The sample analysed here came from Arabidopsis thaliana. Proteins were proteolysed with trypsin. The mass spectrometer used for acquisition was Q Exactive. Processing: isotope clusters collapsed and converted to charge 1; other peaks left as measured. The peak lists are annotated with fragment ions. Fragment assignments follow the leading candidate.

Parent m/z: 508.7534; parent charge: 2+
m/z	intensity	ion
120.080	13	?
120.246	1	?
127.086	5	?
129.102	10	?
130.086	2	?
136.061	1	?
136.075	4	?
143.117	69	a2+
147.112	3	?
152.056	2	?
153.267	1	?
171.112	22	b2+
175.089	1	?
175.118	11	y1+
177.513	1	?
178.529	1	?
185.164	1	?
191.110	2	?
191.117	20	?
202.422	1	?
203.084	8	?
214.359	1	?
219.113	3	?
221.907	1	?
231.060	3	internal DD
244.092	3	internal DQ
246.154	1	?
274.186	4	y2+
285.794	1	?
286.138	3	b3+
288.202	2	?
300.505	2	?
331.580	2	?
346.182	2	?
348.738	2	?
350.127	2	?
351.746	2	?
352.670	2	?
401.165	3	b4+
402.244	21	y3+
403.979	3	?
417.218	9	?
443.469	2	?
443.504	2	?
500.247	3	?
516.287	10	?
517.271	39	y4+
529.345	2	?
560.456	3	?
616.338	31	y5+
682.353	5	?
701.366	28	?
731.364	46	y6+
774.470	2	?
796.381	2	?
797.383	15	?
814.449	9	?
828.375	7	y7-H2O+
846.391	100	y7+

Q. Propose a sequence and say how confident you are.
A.
- GLDDVDQVR, almost certain

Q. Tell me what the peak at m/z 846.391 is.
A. Assignment for m/z 846.391: y7+, i.e. the last 7 residues (DDVDQVR), charge 1+.

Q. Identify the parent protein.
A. 16S rRNA processing protein RimM family (C24_LOCUS24707, A0A5S9YCN4), residues 150 to 158; the same sequence is also encoded elsewhere (other genes: 3).